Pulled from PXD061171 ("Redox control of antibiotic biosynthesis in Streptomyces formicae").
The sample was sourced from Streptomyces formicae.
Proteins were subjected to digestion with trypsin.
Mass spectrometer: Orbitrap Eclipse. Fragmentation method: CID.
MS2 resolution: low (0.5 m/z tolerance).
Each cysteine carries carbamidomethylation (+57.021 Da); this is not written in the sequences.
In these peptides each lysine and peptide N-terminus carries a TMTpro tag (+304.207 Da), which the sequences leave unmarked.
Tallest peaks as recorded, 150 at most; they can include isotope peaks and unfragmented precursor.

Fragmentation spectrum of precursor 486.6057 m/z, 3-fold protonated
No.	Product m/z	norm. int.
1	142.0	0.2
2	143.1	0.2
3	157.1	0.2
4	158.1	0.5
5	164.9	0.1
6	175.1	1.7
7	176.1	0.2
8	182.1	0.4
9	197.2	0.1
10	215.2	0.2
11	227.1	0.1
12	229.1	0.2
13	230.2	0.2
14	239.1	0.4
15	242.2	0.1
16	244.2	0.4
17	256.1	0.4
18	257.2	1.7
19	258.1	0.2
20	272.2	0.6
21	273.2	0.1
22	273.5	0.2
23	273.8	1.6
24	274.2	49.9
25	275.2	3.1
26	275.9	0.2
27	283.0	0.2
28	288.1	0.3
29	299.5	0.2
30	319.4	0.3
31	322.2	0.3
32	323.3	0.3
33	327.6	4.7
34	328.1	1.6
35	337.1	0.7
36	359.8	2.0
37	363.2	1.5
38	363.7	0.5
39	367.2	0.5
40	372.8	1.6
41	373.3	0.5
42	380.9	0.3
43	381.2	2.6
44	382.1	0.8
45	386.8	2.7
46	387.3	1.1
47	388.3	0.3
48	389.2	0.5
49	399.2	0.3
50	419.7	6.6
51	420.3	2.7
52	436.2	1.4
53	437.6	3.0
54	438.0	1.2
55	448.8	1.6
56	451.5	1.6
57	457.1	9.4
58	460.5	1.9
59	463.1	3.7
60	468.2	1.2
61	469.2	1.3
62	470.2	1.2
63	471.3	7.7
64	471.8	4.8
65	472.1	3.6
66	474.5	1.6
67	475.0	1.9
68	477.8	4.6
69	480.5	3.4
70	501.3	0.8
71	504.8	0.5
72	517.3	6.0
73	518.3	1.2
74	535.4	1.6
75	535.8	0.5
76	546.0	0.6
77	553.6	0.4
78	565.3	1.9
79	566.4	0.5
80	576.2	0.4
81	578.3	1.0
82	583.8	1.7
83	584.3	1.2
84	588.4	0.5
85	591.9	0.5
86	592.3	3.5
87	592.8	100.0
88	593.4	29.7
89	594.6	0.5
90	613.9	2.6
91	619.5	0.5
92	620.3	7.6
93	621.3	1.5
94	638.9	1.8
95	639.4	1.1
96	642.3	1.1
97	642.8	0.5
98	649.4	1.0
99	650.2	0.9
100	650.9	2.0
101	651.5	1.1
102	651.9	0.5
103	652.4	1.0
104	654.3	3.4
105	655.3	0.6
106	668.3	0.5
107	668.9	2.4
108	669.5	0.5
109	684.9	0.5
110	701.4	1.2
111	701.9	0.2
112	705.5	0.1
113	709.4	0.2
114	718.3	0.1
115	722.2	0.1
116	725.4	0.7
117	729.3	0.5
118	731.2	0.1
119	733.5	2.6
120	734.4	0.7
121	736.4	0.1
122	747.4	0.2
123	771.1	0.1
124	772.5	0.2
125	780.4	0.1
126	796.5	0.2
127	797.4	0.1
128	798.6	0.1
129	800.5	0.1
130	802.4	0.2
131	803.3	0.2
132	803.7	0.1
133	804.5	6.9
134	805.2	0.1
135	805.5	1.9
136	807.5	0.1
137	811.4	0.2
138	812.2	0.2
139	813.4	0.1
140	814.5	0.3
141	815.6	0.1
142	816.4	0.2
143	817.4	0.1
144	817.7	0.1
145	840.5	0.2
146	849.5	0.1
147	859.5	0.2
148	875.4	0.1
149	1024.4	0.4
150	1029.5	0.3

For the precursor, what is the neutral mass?
1456.795 Da, which is the difference m/z − 1.00728 multiplied by 3.

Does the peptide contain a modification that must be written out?
No modification to report.

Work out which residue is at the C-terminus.
Arginine (R)

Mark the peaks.
274.2 -> y2 +VR, 517.3 -> y5 +GAD, 654.3 -> y6 +H, 327.6 -> y6^2, 419.7 -> y8^2 +LA, 620.3 -> b3 +ISD, 733.5 -> b4 +L, 804.5 -> b5 +A, 471.3 -> b6^2 +H, 592.8 -> b9^2 +GAD, 592.3 -> a3, 518.3 -> y5+i, 621.3 -> b3+i, 655.3 -> y6+i, 734.4 -> b4+i

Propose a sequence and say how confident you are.
ISDLAHGADVR
Assignment confidence: near certain, 99%

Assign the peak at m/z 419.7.
You are looking at y8^2 at m/z 419.7, which corresponds to the last 8 residues (LAHGADVR), charge 2+.

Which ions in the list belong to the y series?
y2, y5, y6 and y8.

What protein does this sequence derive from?
ABC transporter ATP-binding protein (J4032_07320, A0ABY3WNG8), residues 267 to 277; the same sequence is also encoded elsewhere (other genes: 1).

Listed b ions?
b3, b4, b5, b6 and b9.